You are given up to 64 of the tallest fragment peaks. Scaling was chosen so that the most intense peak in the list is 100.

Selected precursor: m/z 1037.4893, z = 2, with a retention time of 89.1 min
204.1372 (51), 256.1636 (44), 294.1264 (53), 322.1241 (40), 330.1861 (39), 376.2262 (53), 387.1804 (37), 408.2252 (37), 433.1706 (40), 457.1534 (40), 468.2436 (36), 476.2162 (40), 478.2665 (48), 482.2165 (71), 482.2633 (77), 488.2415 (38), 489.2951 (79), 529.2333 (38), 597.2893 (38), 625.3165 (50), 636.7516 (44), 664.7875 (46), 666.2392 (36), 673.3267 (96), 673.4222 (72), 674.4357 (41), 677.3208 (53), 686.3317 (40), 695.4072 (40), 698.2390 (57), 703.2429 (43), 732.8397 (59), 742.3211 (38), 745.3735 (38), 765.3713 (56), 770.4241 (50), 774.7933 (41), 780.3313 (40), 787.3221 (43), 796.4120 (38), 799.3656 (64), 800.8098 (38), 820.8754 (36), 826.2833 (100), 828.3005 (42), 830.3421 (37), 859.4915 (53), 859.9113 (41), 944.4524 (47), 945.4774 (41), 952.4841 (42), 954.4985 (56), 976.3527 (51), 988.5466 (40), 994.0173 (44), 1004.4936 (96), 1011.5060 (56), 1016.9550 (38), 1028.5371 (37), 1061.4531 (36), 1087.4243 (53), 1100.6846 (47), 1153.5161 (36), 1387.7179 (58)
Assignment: C[Propionamide]FSC[Propionamide]DQFIEGEVVSALGK
Certainty: highly likely
Calculated monoisotopic mass: 2072.9547 Da
Cleavages seen: 7 of 17
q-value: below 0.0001
Protein's organism: Homo sapiens
Measured neutral mass: 2072.964 Da
Identified fragments: 204.1372 y2+, 294.1264 a2+, 322.1241 b2+, 673.4222 y7+, 698.2390 b5+, 826.2833 b6+, 859.4915 y9+, 988.5466 y10+

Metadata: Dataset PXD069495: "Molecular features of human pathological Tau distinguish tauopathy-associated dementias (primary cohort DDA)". Origin (species): Homo sapiens. Protein cleavage by trypsin. Measurements were performed with timsTOF Pro as the instrument.